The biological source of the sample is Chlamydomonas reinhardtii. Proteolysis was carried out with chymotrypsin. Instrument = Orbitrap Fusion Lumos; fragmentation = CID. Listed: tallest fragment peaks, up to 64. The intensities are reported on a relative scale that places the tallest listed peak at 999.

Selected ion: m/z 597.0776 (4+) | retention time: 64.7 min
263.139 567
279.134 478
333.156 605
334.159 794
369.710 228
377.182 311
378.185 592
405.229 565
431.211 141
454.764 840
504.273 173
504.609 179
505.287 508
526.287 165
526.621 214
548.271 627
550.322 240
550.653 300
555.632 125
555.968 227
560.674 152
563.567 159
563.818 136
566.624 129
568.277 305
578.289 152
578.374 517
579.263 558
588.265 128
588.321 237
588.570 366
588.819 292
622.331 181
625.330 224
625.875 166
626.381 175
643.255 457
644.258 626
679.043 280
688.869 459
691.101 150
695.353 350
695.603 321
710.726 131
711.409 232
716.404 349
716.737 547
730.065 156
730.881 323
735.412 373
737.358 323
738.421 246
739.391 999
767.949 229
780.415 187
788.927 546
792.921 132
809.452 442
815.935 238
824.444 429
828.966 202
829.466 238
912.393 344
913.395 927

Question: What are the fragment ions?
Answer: y5 = 622.331, y6 = 737.358, y10++ = 568.277, y12++ = 688.869, y13++ = 739.391, y14++ = 788.927, y14+++ = 526.287, y15++ = 824.444, b6 = 625.330, b7 = 738.421, b7++ = 369.710, b8 = 809.452, b8++ = 405.229, b9++ = 454.764, b10++ = 505.287, b12++ = 625.875, b14++ = 711.409, b15++ = 767.949, b16+++ = 550.322, b20+++ = 716.404, b21+++ = 735.412, y13-NH3++ = 730.881, y14-NH3++ = 780.415, y15-NH3++ = 815.935, y14+++ iso1 = 526.621, b16+++ iso1 = 550.653, b12++ iso1 = 626.381, b20+++ iso1 = 716.737

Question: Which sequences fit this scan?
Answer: NPKGDILAVTIKGNLNDNRLGY
Reliability: 0.99

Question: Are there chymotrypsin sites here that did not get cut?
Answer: Uncut after L7, L15 and L20; total 3.

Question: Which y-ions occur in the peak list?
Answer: y5, y6, y10, y12, y13, y14 and y15.

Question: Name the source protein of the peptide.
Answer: 3-carboxymuconate cyclase (CHLRE_06g265300v5, A0A2K3DMY6), residues 207 to 228; number of other genes with the same peptide: 1.

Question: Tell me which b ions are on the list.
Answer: b6, b7, b8, b9, b10, b12, b14, b15, b16, b20 and b21.